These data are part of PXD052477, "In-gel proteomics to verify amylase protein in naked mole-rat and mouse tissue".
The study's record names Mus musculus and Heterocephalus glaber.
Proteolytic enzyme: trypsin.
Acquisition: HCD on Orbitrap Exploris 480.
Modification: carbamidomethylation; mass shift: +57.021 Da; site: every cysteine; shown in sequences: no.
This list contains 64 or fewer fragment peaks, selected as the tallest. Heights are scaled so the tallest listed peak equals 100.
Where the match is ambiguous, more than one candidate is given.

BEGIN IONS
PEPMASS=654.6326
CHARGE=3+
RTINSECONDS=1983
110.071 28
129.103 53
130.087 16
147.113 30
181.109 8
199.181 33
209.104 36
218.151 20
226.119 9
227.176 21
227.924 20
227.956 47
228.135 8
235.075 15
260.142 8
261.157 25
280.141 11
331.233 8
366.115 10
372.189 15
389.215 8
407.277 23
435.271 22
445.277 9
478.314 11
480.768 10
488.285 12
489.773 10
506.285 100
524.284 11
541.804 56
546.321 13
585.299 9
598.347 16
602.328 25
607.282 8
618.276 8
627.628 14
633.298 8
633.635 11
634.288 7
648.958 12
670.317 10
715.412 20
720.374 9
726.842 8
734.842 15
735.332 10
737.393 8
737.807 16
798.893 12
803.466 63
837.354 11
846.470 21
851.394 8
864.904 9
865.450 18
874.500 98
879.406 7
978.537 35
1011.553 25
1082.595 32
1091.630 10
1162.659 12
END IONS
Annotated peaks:
- y(1), 147.113
- y(2), 261.157
- y(3), 389.215
- y(4), 488.285
- y(5), 602.328
- y(6), 715.412
- y(11)++, 670.317
- y(12)++, 734.842
- y(13)++, 798.893
- b(2), 235.075
- b(3), 366.115
- b(7), 837.354
- b(12)++, 737.807
- y(1)-H2O, 129.103
- y(1)-NH3, 130.087
- y(3)-NH3, 372.189
- y(5)-NH3, 585.299
- precursor-CH4SO+++, 633.298
- precursor-NH3+++, 648.958
- precursor-CH4SO+++ isotope, 633.635
Assignment: M[Oxidation]SMKEVDEQMLNVQNK with a sodium ion in place of a proton (+21.982 Da) (unlocalised)
Match probability: 75%
Close rivals: MSM[Oxidation]KEVDEQMLNVQNK with a sodium ion in place of a proton (+21.982 Da); the site is not settled - 15%
Localization is not certain.
Observed mass: 1960.876 Da